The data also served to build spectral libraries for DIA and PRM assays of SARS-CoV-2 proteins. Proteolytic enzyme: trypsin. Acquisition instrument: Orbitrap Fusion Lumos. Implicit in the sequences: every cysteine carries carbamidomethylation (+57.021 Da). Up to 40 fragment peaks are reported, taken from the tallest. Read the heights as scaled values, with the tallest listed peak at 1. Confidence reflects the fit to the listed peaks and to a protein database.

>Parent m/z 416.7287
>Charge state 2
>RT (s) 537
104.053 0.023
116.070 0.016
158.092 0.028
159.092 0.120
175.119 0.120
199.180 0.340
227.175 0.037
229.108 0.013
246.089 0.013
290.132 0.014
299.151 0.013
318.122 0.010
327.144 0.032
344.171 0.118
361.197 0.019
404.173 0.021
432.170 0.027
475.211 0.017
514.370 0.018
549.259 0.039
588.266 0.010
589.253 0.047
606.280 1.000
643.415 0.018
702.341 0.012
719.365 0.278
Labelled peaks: [(104.053, "M immonium"), (158.092, "y1-NH3"), (159.092, "W immonium"), (175.119, "y1"), (199.180, "a2"), (227.175, "b2"), (246.089, "int(GGM)"), (344.171, "y2-NH3"), (361.197, "y2"), (432.170, "int(GGMW)"), (475.211, "y3-NH3"), (549.259, "y4"), (589.253, "y5-NH3"), (606.280, "y5"), (702.341, "y6-NH3"), (719.365, "y6")]
Best hit: IIGGMWR, probability 0.99
Monoisotopic mass: 831.4425 Da
Mass error: +0.4 ppm
Explained intensity: 93%
Bonds covered: 5 of 6
Neutral mass: 831.443 Da
Residues whose order the peaks leave open: G4-M5